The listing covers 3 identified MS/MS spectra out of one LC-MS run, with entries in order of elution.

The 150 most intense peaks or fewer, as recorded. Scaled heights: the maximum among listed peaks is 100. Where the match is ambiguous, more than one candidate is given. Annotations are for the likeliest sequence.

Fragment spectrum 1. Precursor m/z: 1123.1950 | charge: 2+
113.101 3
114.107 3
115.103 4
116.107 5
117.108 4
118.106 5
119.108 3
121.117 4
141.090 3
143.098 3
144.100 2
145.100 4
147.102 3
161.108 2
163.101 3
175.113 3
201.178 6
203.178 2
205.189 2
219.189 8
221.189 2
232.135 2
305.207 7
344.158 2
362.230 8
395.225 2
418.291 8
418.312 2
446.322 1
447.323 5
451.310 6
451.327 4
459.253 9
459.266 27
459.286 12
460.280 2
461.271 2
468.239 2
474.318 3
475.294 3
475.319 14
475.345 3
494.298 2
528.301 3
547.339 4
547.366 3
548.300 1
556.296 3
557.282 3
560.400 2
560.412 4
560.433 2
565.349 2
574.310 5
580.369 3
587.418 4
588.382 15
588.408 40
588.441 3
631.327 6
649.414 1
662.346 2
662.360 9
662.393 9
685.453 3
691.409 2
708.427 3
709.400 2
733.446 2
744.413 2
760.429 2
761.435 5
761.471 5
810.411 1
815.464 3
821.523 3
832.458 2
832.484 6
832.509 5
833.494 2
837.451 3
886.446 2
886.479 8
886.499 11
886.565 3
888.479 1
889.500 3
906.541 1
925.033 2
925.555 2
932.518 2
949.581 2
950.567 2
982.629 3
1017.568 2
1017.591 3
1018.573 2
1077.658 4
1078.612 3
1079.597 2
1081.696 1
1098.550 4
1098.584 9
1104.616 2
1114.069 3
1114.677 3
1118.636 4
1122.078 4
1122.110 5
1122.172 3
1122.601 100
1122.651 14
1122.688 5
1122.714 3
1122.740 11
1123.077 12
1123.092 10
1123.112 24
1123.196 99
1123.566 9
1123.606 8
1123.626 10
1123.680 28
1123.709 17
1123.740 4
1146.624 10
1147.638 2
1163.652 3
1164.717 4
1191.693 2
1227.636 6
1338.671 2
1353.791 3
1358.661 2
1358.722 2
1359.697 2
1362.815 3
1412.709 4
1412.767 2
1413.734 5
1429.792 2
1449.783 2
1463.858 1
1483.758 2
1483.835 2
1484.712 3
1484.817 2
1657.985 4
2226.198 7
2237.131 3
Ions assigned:
451.310: y1+ +K(itraq8)
580.369: y2+ +E
708.427: y3+ +Q
821.523: y4+ +L
949.581: y5+ +Q
1362.815: y9+
1463.858: y10+ +T
362.230: b1+ +(itraq8)-G
475.319: b2+ +L
588.408: b3+ +L
685.453: b4+ +P
982.629: b7+ +PTV
1081.696: b8+ +V
691.409: y3-NH3+
1146.624: y7-H2O+
574.310: y7-NH3++
447.323: a2+
560.412: a3+
1114.677: prec-NH3++
344.158: int(SQQ)
494.298: int(PPTVV)
114.107: tag reporter
115.103: tag reporter
116.107: tag reporter
117.108: tag reporter
118.106: tag reporter
119.108: tag reporter
121.117: tag reporter
Matches:
- (itraq8)-GLLPPTVVSQQLQEK(itraq8) - almost certain, 99%
Mods: an iTRAQ 8-plex tag on the N-terminus and an iTRAQ 8-plex tag on K15
Cleavages seen: 13 of 14

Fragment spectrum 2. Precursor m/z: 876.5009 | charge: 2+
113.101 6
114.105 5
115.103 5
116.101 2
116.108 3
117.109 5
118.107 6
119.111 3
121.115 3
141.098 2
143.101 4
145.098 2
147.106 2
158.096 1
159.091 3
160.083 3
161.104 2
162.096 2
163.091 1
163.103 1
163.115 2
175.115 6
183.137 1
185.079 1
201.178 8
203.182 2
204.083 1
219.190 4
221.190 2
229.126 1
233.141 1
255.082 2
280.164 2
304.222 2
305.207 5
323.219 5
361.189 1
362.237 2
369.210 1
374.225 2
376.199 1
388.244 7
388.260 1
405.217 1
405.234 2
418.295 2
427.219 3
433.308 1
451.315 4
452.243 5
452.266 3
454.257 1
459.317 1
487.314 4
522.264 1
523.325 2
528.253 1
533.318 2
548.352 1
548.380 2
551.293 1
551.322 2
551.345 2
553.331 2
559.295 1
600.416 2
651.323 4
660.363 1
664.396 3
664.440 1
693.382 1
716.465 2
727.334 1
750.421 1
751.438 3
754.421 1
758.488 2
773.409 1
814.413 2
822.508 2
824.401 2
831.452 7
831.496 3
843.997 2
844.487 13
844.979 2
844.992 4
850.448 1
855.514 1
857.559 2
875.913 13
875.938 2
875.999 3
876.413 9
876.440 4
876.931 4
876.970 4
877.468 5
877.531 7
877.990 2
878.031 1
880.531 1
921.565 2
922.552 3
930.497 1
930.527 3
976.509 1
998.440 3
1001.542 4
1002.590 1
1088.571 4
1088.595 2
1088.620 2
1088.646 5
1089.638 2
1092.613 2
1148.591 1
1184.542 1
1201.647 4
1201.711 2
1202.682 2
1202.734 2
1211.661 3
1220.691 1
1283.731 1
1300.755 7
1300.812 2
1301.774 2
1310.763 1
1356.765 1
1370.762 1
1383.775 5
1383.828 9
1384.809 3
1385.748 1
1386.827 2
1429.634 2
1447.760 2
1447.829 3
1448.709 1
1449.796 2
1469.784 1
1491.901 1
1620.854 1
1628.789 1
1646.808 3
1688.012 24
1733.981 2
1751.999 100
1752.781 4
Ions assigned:
405.234: y3+ +MVR
831.452: y7+
930.497: y8+ +V
1001.542: y9+ +A
1088.571: y10+ +S
1201.647: y11+ +I
1300.755: y12+ +V
452.243: b1+ +(itraq8)-M(ox)
551.322: b2+ +V
664.396: b3+ +I
751.438: b4+ +S
158.096: y1-NH3+
814.413: y7-NH3+
523.325: a2+
844.487: prec-CH4SO++
113.101: tag reporter
114.105: tag reporter
115.103: tag reporter
116.101: tag reporter
116.108: tag reporter
117.109: tag reporter
118.107: tag reporter
119.111: tag reporter
121.115: tag reporter
844.992: prec-CH4SO++ 13C
Matches:
- (itraq8)-M(ox)VISAVPSIEMVR - highly likely, 90%
Mods: an iTRAQ 8-plex tag on the N-terminus and oxidation on M1
Cleavages seen: 7 of 12

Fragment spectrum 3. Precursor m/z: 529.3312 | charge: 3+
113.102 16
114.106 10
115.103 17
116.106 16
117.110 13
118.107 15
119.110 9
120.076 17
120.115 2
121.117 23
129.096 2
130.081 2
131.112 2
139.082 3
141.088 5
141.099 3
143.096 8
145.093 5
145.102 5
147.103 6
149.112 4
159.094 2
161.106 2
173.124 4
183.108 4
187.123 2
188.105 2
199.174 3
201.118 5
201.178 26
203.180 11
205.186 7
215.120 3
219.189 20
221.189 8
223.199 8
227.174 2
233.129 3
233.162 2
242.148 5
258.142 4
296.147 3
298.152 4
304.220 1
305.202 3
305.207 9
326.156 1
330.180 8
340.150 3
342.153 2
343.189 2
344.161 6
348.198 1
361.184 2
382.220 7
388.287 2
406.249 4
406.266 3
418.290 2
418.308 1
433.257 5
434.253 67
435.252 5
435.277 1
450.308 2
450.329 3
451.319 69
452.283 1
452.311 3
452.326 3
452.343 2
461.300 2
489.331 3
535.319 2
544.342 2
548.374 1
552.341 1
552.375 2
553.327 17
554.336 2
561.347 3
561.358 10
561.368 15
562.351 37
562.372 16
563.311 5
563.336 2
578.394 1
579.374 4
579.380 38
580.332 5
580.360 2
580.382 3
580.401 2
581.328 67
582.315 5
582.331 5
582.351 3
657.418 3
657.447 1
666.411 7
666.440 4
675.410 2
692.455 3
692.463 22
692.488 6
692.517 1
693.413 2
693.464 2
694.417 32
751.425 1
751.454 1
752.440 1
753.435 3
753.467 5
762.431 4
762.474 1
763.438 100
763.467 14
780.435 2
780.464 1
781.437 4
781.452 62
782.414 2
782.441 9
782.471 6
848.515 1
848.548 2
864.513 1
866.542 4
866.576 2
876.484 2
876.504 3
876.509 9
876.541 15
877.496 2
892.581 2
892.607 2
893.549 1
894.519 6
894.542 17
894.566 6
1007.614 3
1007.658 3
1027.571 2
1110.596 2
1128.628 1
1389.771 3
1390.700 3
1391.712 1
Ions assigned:
451.319: y1+ +K(itraq8)
579.380: y2+ +Q
692.463: y3+ +I
892.581: y5+ +SI
434.253: b1+ +(itraq8)-E
581.328: b2+ +F
694.417: b3+ +L
781.437: b4+ +S
894.519: b5+ +I
1007.614: b6+ +I
561.368: y2-H2O+
562.351: y2-NH3+
563.311: b2-H2O+
763.438: b4-H2O+
876.509: b5-H2O+
406.266: a1+
553.327: a2+
666.411: a3+
227.174: int(II)
113.102: tag reporter
114.106: tag reporter
115.103: tag reporter
116.106: tag reporter
117.110: tag reporter
118.107: tag reporter
119.110: tag reporter
120.115: tag reporter
121.117: tag reporter
435.252: b1+ 13C
452.326: y1+ 13C
554.336: a2+ 13C
580.382: y2+ 13C
582.331: b2+ 13C
Matches:
- (itraq8)-EFLSIIQK(itraq8) - almost certain, 99%
Mods: an iTRAQ 8-plex tag on the N-terminus and an iTRAQ 8-plex tag on K8
Cleavages seen: 7 of 7

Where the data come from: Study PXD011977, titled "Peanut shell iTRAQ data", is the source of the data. Species of origin: Arachis hypogaea. The sample: run type: fraction series; material: shell; extract: high-pH reversed-phase peptide fraction; itraq channels: mixed treatment conditions. Protease used: trypsin. The spectra were recorded on TripleTOF 5600.